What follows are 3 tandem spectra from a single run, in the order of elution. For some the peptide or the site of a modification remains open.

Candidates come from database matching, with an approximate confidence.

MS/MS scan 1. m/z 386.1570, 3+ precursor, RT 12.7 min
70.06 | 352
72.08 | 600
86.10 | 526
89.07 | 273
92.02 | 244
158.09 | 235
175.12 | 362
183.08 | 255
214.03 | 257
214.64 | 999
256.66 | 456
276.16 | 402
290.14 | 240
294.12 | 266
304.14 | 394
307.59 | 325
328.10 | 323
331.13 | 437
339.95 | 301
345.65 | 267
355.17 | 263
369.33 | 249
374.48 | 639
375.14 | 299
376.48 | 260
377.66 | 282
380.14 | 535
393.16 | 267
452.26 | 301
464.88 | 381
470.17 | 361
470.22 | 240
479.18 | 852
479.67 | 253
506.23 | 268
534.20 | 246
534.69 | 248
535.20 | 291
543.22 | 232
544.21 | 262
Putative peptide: AQGDADSALDR + a calcium ion in place of two protons (+37.947 Da) (site open) (prob. 90%)
Ion assignments: 479.18: y9++ | 380.14: prec-H2O+++ | 86.10: immonium L/I | 175.12: y1 | 470.17: y9-H2O++ | 393.16: y7++ | 183.08: b2-NH3 | 534.69: y10-NH3++ | 534.20: y10-H2O++ | 290.14: y2 | 158.09: y1-NH3 | 543.22: y10++

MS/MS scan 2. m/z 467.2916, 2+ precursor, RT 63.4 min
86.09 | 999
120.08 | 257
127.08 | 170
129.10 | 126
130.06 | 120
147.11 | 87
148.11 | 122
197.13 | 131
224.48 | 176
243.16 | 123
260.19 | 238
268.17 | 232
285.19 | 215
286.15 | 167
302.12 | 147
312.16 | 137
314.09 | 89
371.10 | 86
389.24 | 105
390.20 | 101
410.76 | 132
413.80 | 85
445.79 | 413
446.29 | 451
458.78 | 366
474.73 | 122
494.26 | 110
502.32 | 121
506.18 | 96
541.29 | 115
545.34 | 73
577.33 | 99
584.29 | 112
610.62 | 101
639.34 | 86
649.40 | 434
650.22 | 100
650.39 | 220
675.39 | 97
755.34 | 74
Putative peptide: LK[+43.0058]FLELK (prob. 85%) or anything else (prob. 15%)
Modifications: carbamylation on K2; Precursor mass error: -0.9 ppm; Backbone bonds with an ion: 6 of 6
Ion assignments: 86.09: immonium L/I | 649.40: y5 | 458.78: prec-NH3++ | 120.08: immonium F | 260.19: y2 | 268.17: b2-NH3 | 285.19: b2 | 410.76: y6++ | 129.10: y1-H2O | 243.16: y2-NH3 | 502.32: y4 | 389.24: y3 | 390.20: internal FLE | 147.11: y1 | 545.34: b4

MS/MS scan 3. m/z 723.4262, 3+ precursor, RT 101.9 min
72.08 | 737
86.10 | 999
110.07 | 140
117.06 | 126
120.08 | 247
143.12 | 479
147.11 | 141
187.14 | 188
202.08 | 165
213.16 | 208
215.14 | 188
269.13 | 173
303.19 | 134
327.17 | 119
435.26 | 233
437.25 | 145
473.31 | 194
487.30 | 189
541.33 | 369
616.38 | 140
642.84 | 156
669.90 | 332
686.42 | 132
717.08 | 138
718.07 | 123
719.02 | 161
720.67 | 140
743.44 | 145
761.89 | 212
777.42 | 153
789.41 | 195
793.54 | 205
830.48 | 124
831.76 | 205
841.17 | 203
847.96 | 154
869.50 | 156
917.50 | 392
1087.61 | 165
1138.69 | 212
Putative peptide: TLALK[+43.0058]EGLLVGISSGAAAAAAIK (prob. 30%) or anything else (prob. 70%)
Ion assignments: 86.10: immonium L/I | 72.08: immonium V | 917.50: y11 | 541.33: b10++ | 669.90: b13++ | 435.26: b8++ | 1138.69: b11 | 213.16: internal LV | 473.31: y5 | 187.14: a2 | 215.14: b2 | 1087.61: y13 | 869.50: b8 | 743.44: y9 | 147.11: y1 | 686.42: y8 | 830.48: y10

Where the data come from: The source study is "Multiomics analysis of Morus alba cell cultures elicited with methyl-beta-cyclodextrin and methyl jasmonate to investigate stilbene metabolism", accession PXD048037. The sample under study is from Morus alba. Proteolysis was carried out with trypsin. The instrument was 6550 iFunnel Q-TOF LC/MS, and the fragmentation method was CID.